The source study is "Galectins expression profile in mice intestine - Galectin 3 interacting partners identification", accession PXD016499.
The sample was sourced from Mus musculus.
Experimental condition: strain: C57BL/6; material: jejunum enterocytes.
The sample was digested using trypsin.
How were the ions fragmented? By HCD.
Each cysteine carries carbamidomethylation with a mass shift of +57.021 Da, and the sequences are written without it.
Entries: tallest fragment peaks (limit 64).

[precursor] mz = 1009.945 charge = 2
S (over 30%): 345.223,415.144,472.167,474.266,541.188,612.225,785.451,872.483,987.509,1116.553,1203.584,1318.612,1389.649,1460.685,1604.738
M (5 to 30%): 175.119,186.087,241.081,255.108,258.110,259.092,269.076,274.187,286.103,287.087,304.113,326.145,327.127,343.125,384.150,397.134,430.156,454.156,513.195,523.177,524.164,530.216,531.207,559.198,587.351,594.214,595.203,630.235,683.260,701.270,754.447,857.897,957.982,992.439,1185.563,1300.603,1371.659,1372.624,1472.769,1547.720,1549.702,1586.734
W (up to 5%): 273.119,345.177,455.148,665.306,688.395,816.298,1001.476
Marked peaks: 175.119: y1 | 186.087: int(QG) | 255.108: int(QGS-H2O) | 258.110: int(EQ) | 259.092: a2 | 269.076: b2-H2O | 273.119: int(QGS) | 274.187: y2 | 287.087: b2 | 345.223: y3 | 397.134: b3-H2O | 415.144: b3 | 454.156: b4-H2O | 472.167: b4 | 474.266: y4 | 531.207: a5 | 541.188: b5-H2O | 559.198: b5 | 587.351: y5 | 612.225: b6-H2O | 630.235: b6 | 683.260: b7-H2O | 688.395: y6 | 701.270: b7 | 785.451: y7 | 816.298: b8 | 857.897: y17-H2O++ | 872.483: y8 | 987.509: y9 | 1116.553: y10 | 1185.563: y11-H2O | 1203.584: y11 | 1300.603: y12-H2O | 1318.612: y12 | 1372.624: y13-NH3 | 1389.649: y13 | 1460.685: y14 | 1547.720: y15 | 1586.734: y16-H2O | 1604.738: y16
Best match: (+42.01)-DEQGSAADSEDSPTIEAVR (confidence 80%); another sequence or form (confidence 20%)